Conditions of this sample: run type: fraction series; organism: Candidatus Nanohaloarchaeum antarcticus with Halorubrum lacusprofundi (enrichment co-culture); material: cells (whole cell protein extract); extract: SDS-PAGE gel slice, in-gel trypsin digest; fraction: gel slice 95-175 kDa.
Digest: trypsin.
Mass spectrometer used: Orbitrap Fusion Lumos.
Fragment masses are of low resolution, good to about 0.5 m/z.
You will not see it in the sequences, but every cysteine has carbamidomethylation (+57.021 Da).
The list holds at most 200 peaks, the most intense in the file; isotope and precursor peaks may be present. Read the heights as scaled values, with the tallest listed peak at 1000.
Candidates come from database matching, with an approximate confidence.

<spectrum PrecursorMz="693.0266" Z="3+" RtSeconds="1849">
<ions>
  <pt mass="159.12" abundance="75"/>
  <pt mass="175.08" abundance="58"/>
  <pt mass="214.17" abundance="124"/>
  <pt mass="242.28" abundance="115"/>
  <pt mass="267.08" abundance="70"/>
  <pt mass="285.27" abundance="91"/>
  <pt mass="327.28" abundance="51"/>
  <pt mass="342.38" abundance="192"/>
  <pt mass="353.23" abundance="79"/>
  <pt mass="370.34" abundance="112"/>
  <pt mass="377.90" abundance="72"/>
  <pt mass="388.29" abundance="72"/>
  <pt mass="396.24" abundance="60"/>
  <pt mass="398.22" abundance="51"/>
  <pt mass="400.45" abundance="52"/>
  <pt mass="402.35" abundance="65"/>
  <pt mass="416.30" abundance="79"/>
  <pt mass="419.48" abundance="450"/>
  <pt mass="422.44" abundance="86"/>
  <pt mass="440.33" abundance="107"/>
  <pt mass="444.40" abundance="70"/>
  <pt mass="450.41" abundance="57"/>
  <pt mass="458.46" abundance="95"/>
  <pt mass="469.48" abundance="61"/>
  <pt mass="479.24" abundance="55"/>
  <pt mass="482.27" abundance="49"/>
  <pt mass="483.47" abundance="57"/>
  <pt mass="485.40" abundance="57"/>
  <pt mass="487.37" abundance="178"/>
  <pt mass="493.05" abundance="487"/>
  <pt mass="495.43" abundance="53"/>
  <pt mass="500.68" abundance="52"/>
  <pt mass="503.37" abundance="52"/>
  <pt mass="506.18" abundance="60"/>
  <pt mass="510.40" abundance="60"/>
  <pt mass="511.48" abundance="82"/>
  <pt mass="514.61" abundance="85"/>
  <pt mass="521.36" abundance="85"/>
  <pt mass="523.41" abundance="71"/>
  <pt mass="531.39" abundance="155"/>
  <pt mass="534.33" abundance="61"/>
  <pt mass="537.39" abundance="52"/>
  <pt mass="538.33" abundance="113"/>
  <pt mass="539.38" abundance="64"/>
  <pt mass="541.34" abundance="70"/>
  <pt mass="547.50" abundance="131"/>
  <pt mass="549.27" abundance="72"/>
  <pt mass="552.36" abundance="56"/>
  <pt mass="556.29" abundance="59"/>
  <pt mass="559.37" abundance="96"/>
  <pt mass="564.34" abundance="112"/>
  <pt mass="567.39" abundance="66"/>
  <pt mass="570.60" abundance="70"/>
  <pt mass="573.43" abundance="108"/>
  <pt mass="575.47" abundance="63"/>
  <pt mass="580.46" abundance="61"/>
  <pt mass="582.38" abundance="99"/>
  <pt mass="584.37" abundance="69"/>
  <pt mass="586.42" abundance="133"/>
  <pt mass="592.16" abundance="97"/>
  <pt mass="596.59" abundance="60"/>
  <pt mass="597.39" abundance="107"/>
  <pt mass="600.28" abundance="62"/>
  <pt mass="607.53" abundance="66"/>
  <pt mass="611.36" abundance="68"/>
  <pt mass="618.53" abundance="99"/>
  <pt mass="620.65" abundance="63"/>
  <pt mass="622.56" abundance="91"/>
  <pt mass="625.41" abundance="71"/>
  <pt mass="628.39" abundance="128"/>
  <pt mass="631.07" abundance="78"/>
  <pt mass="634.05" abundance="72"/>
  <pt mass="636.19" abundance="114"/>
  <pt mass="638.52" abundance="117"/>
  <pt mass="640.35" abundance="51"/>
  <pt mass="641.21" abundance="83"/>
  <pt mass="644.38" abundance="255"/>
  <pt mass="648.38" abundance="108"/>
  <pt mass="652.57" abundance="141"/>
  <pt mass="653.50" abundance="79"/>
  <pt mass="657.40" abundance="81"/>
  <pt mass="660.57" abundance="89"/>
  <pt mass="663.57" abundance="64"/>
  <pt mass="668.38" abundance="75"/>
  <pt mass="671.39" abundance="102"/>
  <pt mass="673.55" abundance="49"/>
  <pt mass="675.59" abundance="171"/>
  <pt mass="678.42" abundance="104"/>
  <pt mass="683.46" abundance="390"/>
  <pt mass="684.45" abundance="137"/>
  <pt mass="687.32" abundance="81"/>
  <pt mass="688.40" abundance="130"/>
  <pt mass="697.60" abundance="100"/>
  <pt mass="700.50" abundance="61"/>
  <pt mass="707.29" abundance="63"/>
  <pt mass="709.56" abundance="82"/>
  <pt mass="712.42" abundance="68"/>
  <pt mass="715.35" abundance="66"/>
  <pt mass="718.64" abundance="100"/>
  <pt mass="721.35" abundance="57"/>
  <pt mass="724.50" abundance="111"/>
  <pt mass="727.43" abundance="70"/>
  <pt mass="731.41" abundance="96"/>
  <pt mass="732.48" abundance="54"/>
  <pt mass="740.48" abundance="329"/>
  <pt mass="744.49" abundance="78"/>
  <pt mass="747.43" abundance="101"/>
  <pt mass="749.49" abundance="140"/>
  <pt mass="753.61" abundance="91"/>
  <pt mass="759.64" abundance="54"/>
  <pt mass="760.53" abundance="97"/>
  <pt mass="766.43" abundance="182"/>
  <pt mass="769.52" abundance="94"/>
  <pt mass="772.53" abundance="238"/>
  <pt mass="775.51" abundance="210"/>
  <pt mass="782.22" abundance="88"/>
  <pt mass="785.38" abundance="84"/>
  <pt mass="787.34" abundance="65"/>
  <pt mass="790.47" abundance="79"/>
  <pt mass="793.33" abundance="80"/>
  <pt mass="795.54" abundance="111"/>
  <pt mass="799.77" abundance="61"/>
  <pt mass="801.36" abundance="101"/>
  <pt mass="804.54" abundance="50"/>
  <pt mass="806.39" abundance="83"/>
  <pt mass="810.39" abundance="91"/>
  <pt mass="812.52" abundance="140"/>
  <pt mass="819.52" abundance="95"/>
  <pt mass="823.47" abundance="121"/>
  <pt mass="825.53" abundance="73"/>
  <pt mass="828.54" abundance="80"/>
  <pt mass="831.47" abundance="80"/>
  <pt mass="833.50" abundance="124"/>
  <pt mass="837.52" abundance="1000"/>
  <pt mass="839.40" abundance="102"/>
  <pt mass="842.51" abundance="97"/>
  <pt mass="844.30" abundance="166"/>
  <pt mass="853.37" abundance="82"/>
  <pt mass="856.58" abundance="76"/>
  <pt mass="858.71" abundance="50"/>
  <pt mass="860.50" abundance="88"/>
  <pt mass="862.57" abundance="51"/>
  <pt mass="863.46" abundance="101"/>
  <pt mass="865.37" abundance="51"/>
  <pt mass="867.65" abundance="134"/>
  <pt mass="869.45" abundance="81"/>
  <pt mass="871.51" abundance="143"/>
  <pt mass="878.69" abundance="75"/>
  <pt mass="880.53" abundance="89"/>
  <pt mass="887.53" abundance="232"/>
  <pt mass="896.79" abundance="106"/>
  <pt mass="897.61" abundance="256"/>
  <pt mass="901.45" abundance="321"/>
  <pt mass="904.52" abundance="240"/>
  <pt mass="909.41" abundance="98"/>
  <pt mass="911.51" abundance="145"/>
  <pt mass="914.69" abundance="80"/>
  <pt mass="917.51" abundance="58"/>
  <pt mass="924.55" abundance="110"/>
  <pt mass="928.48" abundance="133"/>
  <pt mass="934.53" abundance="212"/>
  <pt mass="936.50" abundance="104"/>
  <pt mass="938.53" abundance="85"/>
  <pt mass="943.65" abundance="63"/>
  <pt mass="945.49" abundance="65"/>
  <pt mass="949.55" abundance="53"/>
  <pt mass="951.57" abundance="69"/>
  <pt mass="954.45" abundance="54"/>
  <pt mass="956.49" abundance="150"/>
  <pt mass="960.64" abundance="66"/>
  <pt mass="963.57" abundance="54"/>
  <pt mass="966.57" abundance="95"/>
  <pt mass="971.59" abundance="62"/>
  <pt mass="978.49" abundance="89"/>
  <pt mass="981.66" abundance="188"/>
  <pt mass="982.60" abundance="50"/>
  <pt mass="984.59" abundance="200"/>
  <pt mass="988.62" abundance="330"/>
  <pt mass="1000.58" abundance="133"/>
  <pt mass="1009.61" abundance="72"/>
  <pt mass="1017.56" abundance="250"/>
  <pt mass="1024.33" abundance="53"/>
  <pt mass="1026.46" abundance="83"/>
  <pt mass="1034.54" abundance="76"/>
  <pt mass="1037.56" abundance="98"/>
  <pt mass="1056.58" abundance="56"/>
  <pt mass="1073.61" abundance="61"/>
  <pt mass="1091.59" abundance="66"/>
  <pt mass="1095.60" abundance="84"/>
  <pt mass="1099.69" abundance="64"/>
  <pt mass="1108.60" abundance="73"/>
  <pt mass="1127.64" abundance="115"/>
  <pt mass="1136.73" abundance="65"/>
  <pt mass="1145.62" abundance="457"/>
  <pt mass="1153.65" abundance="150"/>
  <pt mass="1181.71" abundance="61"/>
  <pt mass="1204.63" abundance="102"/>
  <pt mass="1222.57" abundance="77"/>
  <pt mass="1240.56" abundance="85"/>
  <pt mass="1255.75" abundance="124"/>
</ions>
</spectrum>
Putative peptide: VNAPGVADVTGDGSPGPVVVNR
Confidence: 99%
PTMs: none; Elemental formula: C88H145N27O31; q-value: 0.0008; Neutral mass: 2076.058 Da; Residues whose order the peaks leave open: V1-N2, P4-V6, A7-D8, T10-S14, V20-N21
Marked peaks:
- y(1), 175.08
- y(3), 388.29
- y(4), 487.37
- y(5), 586.42
- y(6), 683.46
- y(7), 740.48
- y(8), 837.52
- y(8)(2+), 419.48
- b(2), 214.17
- b(3), 285.27
- b(6), 538.33
- b(8), 724.50
- b(9), 823.47
- b(14), 1240.56
- y(8)-H2O, 819.52
- b(6)-NH3, 521.36
- y(9) or b(10), 924.55
- y(12) or b(13), 1153.65
- y(6) M+1, 684.45